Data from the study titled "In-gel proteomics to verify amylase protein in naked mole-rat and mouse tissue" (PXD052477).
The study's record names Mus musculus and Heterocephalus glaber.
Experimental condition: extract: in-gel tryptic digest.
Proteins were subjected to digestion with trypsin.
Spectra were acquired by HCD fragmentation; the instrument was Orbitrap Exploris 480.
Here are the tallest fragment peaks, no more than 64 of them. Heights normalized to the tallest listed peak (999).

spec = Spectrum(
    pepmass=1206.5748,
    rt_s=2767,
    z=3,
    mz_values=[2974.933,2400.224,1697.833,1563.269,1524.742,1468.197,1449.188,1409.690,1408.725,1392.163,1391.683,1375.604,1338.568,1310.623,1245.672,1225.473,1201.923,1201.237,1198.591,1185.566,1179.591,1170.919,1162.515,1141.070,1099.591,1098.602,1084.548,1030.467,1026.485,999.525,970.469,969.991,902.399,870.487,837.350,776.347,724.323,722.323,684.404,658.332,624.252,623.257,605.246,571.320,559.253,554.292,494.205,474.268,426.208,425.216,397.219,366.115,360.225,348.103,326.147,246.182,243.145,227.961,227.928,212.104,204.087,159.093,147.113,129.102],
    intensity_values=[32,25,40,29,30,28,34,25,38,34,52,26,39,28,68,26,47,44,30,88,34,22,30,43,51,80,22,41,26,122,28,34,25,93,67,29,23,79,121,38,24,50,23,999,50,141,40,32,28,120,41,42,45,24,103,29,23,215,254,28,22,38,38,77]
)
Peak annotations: 571.320 y5 | 554.292 y5-NH3 | 999.525 y8 | 684.404 y6 | 425.216 internal-PNNV | 326.147 internal-PNN | 870.487 y7 | 1098.602 y9 | 722.323 b6 | 129.102 y1-H2O | 1245.672 y10 | 837.350 b7 | 559.253 b5-CH4SO | 623.257 b5 | 360.225 y3 | 366.115 b3 | 494.205 b4 | 1338.568 b11 | 147.113 y1 | 159.093 imm W | 1408.725 y11 | 969.991 y16++ | 474.268 y4 | 776.347 b13++ | 246.182 y2 | 212.104 internal-PN | 902.399 b8-CH4SO | 348.103 b3-H2O | 605.246 b5-H2O | 243.145 internal-NK
First choice: M[Oxidation]SMKEVDEQMLNVQNKNSSYFVEWIPNNVK, weak, 60%; alternatively MSM[Oxidation]KEVDEQMLNVQNKNSSYFVEWIPNNVK, very weak, 35%
Precursor neutral mass: 3616.703 Da